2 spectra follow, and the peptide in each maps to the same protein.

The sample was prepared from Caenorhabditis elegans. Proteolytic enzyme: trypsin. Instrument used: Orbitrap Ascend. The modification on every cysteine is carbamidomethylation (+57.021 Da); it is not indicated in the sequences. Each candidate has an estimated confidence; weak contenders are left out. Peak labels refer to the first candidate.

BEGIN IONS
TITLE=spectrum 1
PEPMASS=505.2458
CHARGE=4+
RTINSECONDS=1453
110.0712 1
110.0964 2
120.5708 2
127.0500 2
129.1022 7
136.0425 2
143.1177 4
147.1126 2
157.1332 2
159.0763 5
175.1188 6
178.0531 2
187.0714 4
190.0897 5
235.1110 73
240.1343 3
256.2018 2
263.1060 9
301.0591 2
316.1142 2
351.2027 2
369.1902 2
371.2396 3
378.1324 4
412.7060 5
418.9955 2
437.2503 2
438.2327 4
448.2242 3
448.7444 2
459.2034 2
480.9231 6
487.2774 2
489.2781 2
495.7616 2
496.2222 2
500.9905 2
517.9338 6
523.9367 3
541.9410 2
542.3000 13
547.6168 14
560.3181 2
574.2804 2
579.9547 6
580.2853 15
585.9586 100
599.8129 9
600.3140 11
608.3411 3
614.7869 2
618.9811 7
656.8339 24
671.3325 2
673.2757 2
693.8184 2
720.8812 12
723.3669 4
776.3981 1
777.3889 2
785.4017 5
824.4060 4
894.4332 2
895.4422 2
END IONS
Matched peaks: 175.1188 -> y1, 371.2396 -> y3, 542.3000 -> y9++, 599.8129 -> y10++, 656.8339 -> y11++, 720.8812 -> y12++, 480.9231 -> y12+++, 785.4017 -> y13++, 523.9367 -> y13+++, 547.6168 -> y14+++, 585.9586 -> y15+++, 618.9811 -> y16+++, 263.1060 -> b2, 378.1324 -> b3, 776.3981 -> y13-H2O++, 136.0425 -> a1, 235.1110 -> a2, 500.9905 -> prec-NH3++++, 159.0763 -> int DA-CO, 187.0714 -> int DA, 316.1142 -> int DAE, 600.3140 -> y10++ 13C
Putative peptide: M(+31.99)VDAEKNDANIREEPVR - fairly high

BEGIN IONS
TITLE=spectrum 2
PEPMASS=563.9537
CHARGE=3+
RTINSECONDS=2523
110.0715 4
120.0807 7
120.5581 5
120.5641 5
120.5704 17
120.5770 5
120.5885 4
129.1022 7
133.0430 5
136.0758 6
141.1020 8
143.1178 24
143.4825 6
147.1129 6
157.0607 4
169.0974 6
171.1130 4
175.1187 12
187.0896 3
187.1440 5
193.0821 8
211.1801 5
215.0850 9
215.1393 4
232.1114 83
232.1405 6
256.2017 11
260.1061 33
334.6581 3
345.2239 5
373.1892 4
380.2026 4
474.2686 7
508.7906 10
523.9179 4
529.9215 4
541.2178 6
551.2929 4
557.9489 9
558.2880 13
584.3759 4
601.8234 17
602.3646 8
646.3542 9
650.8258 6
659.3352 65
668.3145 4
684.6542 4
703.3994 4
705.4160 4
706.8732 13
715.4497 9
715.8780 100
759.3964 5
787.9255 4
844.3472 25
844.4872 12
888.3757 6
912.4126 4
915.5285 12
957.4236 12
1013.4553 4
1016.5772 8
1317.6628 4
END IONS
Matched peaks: 175.1187 -> y1, 345.2239 -> y3, 474.2686 -> y4, 602.3646 -> y5, 715.4497 -> y6, 844.4872 -> y7, 915.5285 -> y8, 1016.5772 -> y9, 508.7906 -> y9++, 601.8234 -> y11++, 1317.6628 -> y12, 659.3352 -> y12++, 715.8780 -> y13++, 260.1061 -> b2, 373.1892 -> b3, 650.8258 -> y12-NH3++, 706.8732 -> y13-H2O++, 133.0430 -> a1, 232.1114 -> a2, 557.9489 -> prec-H2O+++, 143.1178 -> int GI-CO, 171.1130 -> int GI, 558.2880 -> prec-H2O+++ 13C
Putative peptide: CVLN(+0.98)GETAEIKEGIR - high

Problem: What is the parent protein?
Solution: Condensin complex subunit 1 (dpy-28, Q9U2M1).

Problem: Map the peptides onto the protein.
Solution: CVLNGETAEIKEGIR (707-721), MVDAEKNDANIREEPVR (1055-1071).

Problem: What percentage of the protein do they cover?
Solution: 2% of the protein: 32 of 1499 residues.